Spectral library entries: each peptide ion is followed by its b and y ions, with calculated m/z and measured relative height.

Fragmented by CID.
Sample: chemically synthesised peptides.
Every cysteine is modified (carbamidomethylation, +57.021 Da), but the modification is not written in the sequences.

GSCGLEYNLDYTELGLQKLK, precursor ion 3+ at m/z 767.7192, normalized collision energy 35
```text
mass:305.091 | ab:2 | label:b3+
mass:343.732 | ab:1 | label:y6++
mass:362.113 | ab:2 | label:b4+
mass:400.274 | ab:1 | label:y7++
mass:475.197 | ab:6 | label:b5+
mass:596.850 | ab:2 | label:y10++
mass:604.240 | ab:4 | label:b6+
mass:654.364 | ab:5 | label:y11++
mass:686.456 | ab:3 | label:y6+
mass:710.906 | ab:3 | label:y12++
mass:799.540 | ab:2 | label:y7+
mass:849.459 | ab:65 | label:y14++
mass:913.980 | ab:100 | label:y15++
mass:970.522 | ab:29 | label:y16++
mass:999.033 | ab:98 | label:y17++
mass:1029.630 | ab:2 | label:y9+
mass:1079.048 | ab:13 | label:y18++
```

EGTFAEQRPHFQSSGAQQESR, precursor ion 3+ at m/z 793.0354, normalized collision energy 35
```text
mass:262.151 | ab:12 | label:y2+
mass:288.119 | ab:3 | label:b3+
mass:391.194 | ab:4 | label:y3+
mass:460.217 | ab:3 | label:b8++
mass:506.225 | ab:2 | label:b5+
mass:519.252 | ab:7 | label:y4+
mass:539.250 | ab:1 | label:y10++
mass:577.273 | ab:15 | label:b10++
mass:612.784 | ab:4 | label:y11++
mass:635.267 | ab:3 | label:b6+
mass:647.311 | ab:8 | label:y5+
mass:650.807 | ab:14 | label:b11++
mass:681.313 | ab:2 | label:y12++
mass:714.836 | ab:28 | label:b12++
mass:718.348 | ab:9 | label:y6+
mass:729.840 | ab:27 | label:y13++
mass:758.352 | ab:12 | label:b13++
mass:763.326 | ab:3 | label:b7+
mass:775.369 | ab:55 | label:y7+
mass:807.890 | ab:33 | label:y14++
mass:830.379 | ab:3 | label:b15++
mass:862.401 | ab:28 | label:y8+
mass:865.898 | ab:8 | label:b16++
mass:871.919 | ab:73 | label:y15++
mass:919.427 | ab:23 | label:b8+
mass:929.927 | ab:5 | label:b17++
mass:936.441 | ab:96 | label:y16++
mass:949.433 | ab:51 | label:y9+
mass:971.959 | ab:100 | label:y17++
mass:993.956 | ab:1 | label:b18++
mass:1045.494 | ab:46 | label:y18++
mass:1058.478 | ab:30 | label:b19++
mass:1077.492 | ab:27 | label:y10+
mass:1096.017 | ab:5 | label:y19++
mass:1101.994 | ab:4 | label:b20++
mass:1124.528 | ab:2 | label:y20++
mass:1153.538 | ab:10 | label:b10+
mass:1224.560 | ab:20 | label:y11+
mass:1300.607 | ab:1 | label:b11+
mass:1458.672 | ab:2 | label:y13+
```

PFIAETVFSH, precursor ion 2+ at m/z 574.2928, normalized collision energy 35
```text
mass:243.109 | ab:8 | label:y2+
mass:245.128 | ab:58 | label:b2+
mass:358.213 | ab:31 | label:b3+
mass:390.177 | ab:18 | label:y3+
mass:429.250 | ab:15 | label:b4+
mass:489.246 | ab:14 | label:y4+
mass:525.766 | ab:3 | label:y9++
mass:558.292 | ab:17 | label:b5+
mass:590.293 | ab:27 | label:y5+
mass:659.340 | ab:7 | label:b6+
mass:719.336 | ab:38 | label:y6+
mass:758.408 | ab:5 | label:b7+
mass:790.373 | ab:94 | label:y7+
mass:903.457 | ab:100 | label:y8+
mass:905.477 | ab:6 | label:b8+
mass:992.509 | ab:4 | label:b9+
mass:1050.526 | ab:13 | label:y9+
```

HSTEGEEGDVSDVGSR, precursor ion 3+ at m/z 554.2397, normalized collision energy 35
```text
mass:175.119 | ab:2 | label:y1+
mass:262.151 | ab:9 | label:y2+
mass:310.654 | ab:4 | label:y6++
mass:319.172 | ab:34 | label:y3+
mass:321.130 | ab:3 | label:b6++
mass:360.188 | ab:8 | label:y7++
mass:385.651 | ab:8 | label:b7++
mass:414.162 | ab:7 | label:b8++
mass:418.241 | ab:21 | label:y4+
mass:446.212 | ab:7 | label:y9++
mass:455.188 | ab:4 | label:b4+
mass:471.675 | ab:17 | label:b9++
mass:510.733 | ab:5 | label:y10++
mass:512.210 | ab:16 | label:b5+
mass:521.210 | ab:81 | label:b10++
mass:533.268 | ab:36 | label:y5+
mass:564.726 | ab:18 | label:b11++
mass:603.765 | ab:3 | label:y12++
mass:620.300 | ab:100 | label:y6+
mass:622.239 | ab:30 | label:b12++
mass:641.253 | ab:10 | label:b6+
mass:671.773 | ab:66 | label:b13++
mass:700.284 | ab:31 | label:b14++
mass:719.368 | ab:11 | label:y7+
mass:743.800 | ab:5 | label:b15++
mass:770.295 | ab:8 | label:b7+
mass:827.317 | ab:4 | label:b8+
mass:834.395 | ab:5 | label:y8+
mass:891.417 | ab:3 | label:y9+
mass:942.344 | ab:36 | label:b9+
mass:1041.412 | ab:3 | label:b10+
mass:1243.471 | ab:1 | label:b12+
```

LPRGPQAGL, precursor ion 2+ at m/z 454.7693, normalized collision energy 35
```text
mass:132.102 | ab:6 | label:y1+
mass:189.123 | ab:28 | label:y2+
mass:211.144 | ab:3 | label:b2+
mass:260.160 | ab:28 | label:y3+
mass:261.163 | ab:3 | label:b5++
mass:325.193 | ab:5 | label:b6++
mass:360.711 | ab:40 | label:b7++
mass:367.245 | ab:23 | label:b3+
mass:388.219 | ab:2 | label:y4+
mass:389.222 | ab:85 | label:b8++
mass:398.227 | ab:100 | label:y8++
mass:424.267 | ab:7 | label:b4+
mass:485.272 | ab:3 | label:y5+
mass:521.319 | ab:2 | label:b5+
mass:542.293 | ab:10 | label:y6+
mass:649.378 | ab:84 | label:b6+
mass:698.394 | ab:16 | label:y7+
mass:720.415 | ab:45 | label:b7+
mass:777.437 | ab:25 | label:b8+
mass:795.447 | ab:18 | label:y8+
```

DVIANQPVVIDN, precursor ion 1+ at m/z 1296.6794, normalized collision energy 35
```text
mass:399.224 | ab:1 | label:b4+
mass:513.267 | ab:1 | label:b5+
mass:641.325 | ab:18 | label:b6+
mass:656.361 | ab:66 | label:y6+
mass:738.378 | ab:2 | label:b7+
mass:784.420 | ab:11 | label:y7+
mass:837.446 | ab:19 | label:b8+
mass:898.463 | ab:12 | label:y8+
mass:936.515 | ab:68 | label:b9+
mass:969.500 | ab:24 | label:y9+
mass:1049.599 | ab:100 | label:b10+
mass:1082.584 | ab:12 | label:y10+
mass:1164.626 | ab:24 | label:b11+
```

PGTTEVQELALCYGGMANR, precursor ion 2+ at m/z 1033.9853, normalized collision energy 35
```text
mass:360.199 | ab:7 | label:y3+
mass:486.219 | ab:12 | label:b5+
mass:491.239 | ab:4 | label:y4+
mass:521.234 | ab:3 | label:y9++
mass:548.261 | ab:12 | label:y5+
mass:585.288 | ab:19 | label:b6+
mass:605.282 | ab:43 | label:y6+
mass:713.346 | ab:16 | label:b7+
mass:741.845 | ab:6 | label:y13++
mass:768.346 | ab:54 | label:y7+
mass:791.379 | ab:6 | label:y14++
mass:842.389 | ab:29 | label:b8+
mass:855.901 | ab:3 | label:y15++
mass:906.424 | ab:4 | label:y16++
mass:928.376 | ab:100 | label:y8+
mass:955.473 | ab:41 | label:b9+
mass:956.948 | ab:16 | label:y17++
mass:985.459 | ab:14 | label:y18++
mass:1026.510 | ab:19 | label:b10+
mass:1041.460 | ab:62 | label:y9+
mass:1112.498 | ab:96 | label:y10+
mass:1139.594 | ab:35 | label:b11+
mass:1225.582 | ab:45 | label:y11+
mass:1299.625 | ab:22 | label:b12+
mass:1354.624 | ab:36 | label:y12+
mass:1462.688 | ab:10 | label:b13+
mass:1482.683 | ab:48 | label:y13+
mass:1519.710 | ab:6 | label:b14+
mass:1576.731 | ab:3 | label:b15+
mass:1581.751 | ab:25 | label:y14+
mass:1707.772 | ab:4 | label:b16+
mass:1710.794 | ab:4 | label:y15+
mass:1778.809 | ab:4 | label:b17+
mass:1892.852 | ab:4 | label:b18+
```

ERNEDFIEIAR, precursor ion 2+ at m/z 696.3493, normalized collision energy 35
```text
mass:286.151 | ab:4 | label:b2+
mass:359.240 | ab:18 | label:y3+
mass:400.194 | ab:4 | label:b3+
mass:432.235 | ab:2 | label:y7++
mass:488.283 | ab:12 | label:y4+
mass:529.237 | ab:8 | label:b4+
mass:601.367 | ab:6 | label:y5+
mass:609.293 | ab:4 | label:b10++
mass:631.828 | ab:75 | label:y10++
mass:644.263 | ab:73 | label:b5+
mass:748.435 | ab:100 | label:y6+
mass:791.332 | ab:4 | label:b6+
mass:863.462 | ab:20 | label:y7+
mass:904.416 | ab:6 | label:b7+
mass:992.505 | ab:8 | label:y8+
mass:1033.458 | ab:29 | label:b8+
mass:1106.548 | ab:14 | label:y9+
mass:1146.543 | ab:6 | label:b9+
mass:1217.580 | ab:12 | label:b10+
```

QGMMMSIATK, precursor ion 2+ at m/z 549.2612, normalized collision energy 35
```text
mass:186.087 | ab:3 | label:b2+
mass:248.160 | ab:11 | label:y2+
mass:260.160 | ab:1 | label:y5++
mass:317.128 | ab:12 | label:b3+
mass:319.198 | ab:22 | label:y3+
mass:391.201 | ab:9 | label:y7++
mass:432.282 | ab:29 | label:y4+
mass:448.168 | ab:4 | label:b4+
mass:456.721 | ab:9 | label:y8++
mass:485.232 | ab:2 | label:y9++
mass:519.314 | ab:100 | label:y5+
mass:579.209 | ab:3 | label:b5+
mass:650.354 | ab:63 | label:y6+
mass:779.325 | ab:2 | label:b7+
mass:781.395 | ab:32 | label:y7+
mass:850.362 | ab:2 | label:b8+
mass:912.435 | ab:10 | label:y8+
mass:951.410 | ab:4 | label:b9+
mass:969.457 | ab:11 | label:y9+
```

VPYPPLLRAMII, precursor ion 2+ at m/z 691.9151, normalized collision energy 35
```text
mass:245.186 | ab:5 | label:y2+
mass:358.728 | ab:1 | label:y6++
mass:360.192 | ab:11 | label:b3+
mass:415.270 | ab:1 | label:y7++
mass:447.264 | ab:5 | label:y4+
mass:457.245 | ab:2 | label:b4+
mass:463.796 | ab:5 | label:y8++
mass:512.323 | ab:100 | label:y9++
mass:569.826 | ab:12 | label:b10++
mass:593.854 | ab:16 | label:y10++
mass:603.365 | ab:5 | label:y5+
mass:626.368 | ab:59 | label:b11++
mass:642.381 | ab:20 | label:y11++
mass:667.381 | ab:4 | label:b6+
mass:716.449 | ab:3 | label:y6+
mass:780.465 | ab:1 | label:b7+
mass:829.533 | ab:3 | label:y7+
mass:926.586 | ab:20 | label:y8+
mass:936.567 | ab:1 | label:b8+
mass:1023.638 | ab:42 | label:y9+
mass:1138.644 | ab:7 | label:b10+
mass:1186.702 | ab:9 | label:y10+
mass:1251.728 | ab:2 | label:b11+
```

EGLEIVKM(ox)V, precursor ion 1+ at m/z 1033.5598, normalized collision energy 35
```text
mass:300.155 | ab:3 | label:b3+
mass:393.217 | ab:66 | label:y3+
mass:429.198 | ab:15 | label:b4+
mass:492.285 | ab:58 | label:y4+
mass:542.282 | ab:50 | label:b5+
mass:605.369 | ab:31 | label:y5+
mass:641.350 | ab:100 | label:b6+
mass:734.412 | ab:12 | label:y6+
mass:769.445 | ab:47 | label:b7+
mass:847.496 | ab:6 | label:y7+
mass:904.517 | ab:27 | label:y8+
mass:916.481 | ab:87 | label:b8+
```

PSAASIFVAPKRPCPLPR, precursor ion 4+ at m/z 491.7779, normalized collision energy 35
```text
mass:175.119 | ab:2 | label:y1+
mass:185.092 | ab:4 | label:b2+
mass:256.129 | ab:3 | label:b3+
mass:272.172 | ab:2 | label:y2+
mass:299.169 | ab:1 | label:y7+++
mass:327.166 | ab:4 | label:b4+
mass:341.868 | ab:2 | label:y8+++
mass:370.200 | ab:2 | label:y6++
mass:374.218 | ab:14 | label:y9+++
mass:385.256 | ab:2 | label:y3+
mass:397.897 | ab:17 | label:y10+++
mass:409.240 | ab:3 | label:b12+++
mass:414.198 | ab:3 | label:b5+
mass:430.920 | ab:12 | label:y11+++
mass:441.591 | ab:3 | label:b13+++
mass:448.250 | ab:6 | label:y7++
mass:479.943 | ab:34 | label:y12+++
mass:482.309 | ab:26 | label:y4+
mass:512.298 | ab:3 | label:y8++
mass:517.638 | ab:8 | label:y13+++
mass:527.282 | ab:9 | label:b6+
mass:535.306 | ab:2 | label:b11++
mass:546.648 | ab:12 | label:y14+++
mass:560.824 | ab:85 | label:y9++
mass:564.980 | ab:7 | label:b16+++
mass:570.328 | ab:27 | label:y15+++
mass:594.007 | ab:69 | label:y16+++
mass:596.343 | ab:58 | label:y10++
mass:597.331 | ab:11 | label:b17+++
mass:613.356 | ab:4 | label:b12++
mass:623.017 | ab:100 | label:y17+++
mass:642.339 | ab:4 | label:y5+
mass:645.877 | ab:44 | label:y11++
mass:674.351 | ab:20 | label:b7+
mass:719.411 | ab:30 | label:y12++
mass:739.392 | ab:3 | label:y6+
mass:741.898 | ab:1 | label:b14++
mass:773.419 | ab:4 | label:b8+
mass:775.953 | ab:4 | label:y13++
mass:819.469 | ab:6 | label:y14++
mass:844.456 | ab:1 | label:b9+
mass:854.988 | ab:3 | label:y15++
```

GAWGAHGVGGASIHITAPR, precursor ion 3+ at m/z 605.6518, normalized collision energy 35
```text
mass:175.119 | ab:1 | label:y1+
mass:272.172 | ab:10 | label:y2+
mass:315.145 | ab:4 | label:b3+
mass:343.209 | ab:9 | label:y3+
mass:347.703 | ab:38 | label:y6++
mass:368.680 | ab:3 | label:b8++
mass:372.167 | ab:5 | label:b4+
mass:404.245 | ab:5 | label:y7++
mass:425.701 | ab:3 | label:b10++
mass:443.204 | ab:13 | label:b5+
mass:444.257 | ab:99 | label:y4+
mass:447.761 | ab:6 | label:y8++
mass:461.220 | ab:3 | label:b11++
mass:483.280 | ab:9 | label:y9++
mass:504.736 | ab:5 | label:b12++
mass:511.791 | ab:6 | label:y10++
mass:540.301 | ab:18 | label:y11++
mass:557.341 | ab:100 | label:y5+
mass:561.278 | ab:9 | label:b13++
mass:580.263 | ab:29 | label:b6+
mass:589.836 | ab:17 | label:y12++
mass:618.346 | ab:47 | label:y13++
mass:629.807 | ab:81 | label:b14++
mass:637.284 | ab:6 | label:b7+
mass:686.349 | ab:88 | label:b15++
mass:694.399 | ab:56 | label:y6+
mass:722.394 | ab:42 | label:y15++
mass:736.353 | ab:19 | label:b8+
mass:750.905 | ab:46 | label:y16++
mass:772.392 | ab:26 | label:b17++
mass:793.374 | ab:9 | label:b9+
mass:807.484 | ab:15 | label:y7+
mass:820.918 | ab:3 | label:b18++
mass:843.945 | ab:8 | label:y17++
mass:850.395 | ab:3 | label:b10+
mass:894.516 | ab:6 | label:y8+
mass:921.433 | ab:5 | label:b11+
mass:965.553 | ab:3 | label:y9+
mass:1008.465 | ab:8 | label:b12+
mass:1022.574 | ab:3 | label:y10+
mass:1079.596 | ab:6 | label:y11+
mass:1121.549 | ab:18 | label:b13+
mass:1178.664 | ab:1 | label:y12+
```